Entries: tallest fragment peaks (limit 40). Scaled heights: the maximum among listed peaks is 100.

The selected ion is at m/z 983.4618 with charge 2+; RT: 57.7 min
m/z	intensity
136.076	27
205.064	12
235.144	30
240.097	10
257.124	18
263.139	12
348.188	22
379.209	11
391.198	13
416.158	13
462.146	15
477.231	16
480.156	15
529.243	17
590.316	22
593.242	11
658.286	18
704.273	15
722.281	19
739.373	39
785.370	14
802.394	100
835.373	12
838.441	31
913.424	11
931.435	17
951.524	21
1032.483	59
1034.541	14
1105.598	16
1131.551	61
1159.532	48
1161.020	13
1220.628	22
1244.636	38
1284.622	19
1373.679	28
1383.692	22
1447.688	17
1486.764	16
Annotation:
802.394	y(7)
1131.551	y(10)
1032.483	y(9)
1244.636	y(11)
1373.679	y(12)
590.316	y(5)
348.188	y(3)
722.281	b(7)
658.286	b(7)-CH4SO
931.435	y(8)
529.243	b(6)-CH4SO
477.231	y(4)
1486.764	y(13)
462.146	b(5)-H2O
480.156	b(5)
704.273	b(7)-H2O
785.370	y(7)-NH3
416.158	b(5)-CH4SO
835.373	b(8)
205.064	int(GM[Oxidation])
593.242	b(6)
913.424	y(8)-H2O
Putative IDs:
1. SGMGM[Oxidation]LEIVTEPDLENSK, probability 75%
2. SGM[Oxidation]GMLEIVTEPDLENSK, probability 25%
Localization is not certain.
Neutral mass: 1964.909 Da

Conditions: The sample: organism: Metallosphaera javensis and Candidatus Micrarchaeota ARM-1; material: whole cells; treatment: co-culture with symbiont ARM-1. Digested with trypsin. Mass spectrometer Orbitrap Exploris 480, fragmentation HCD.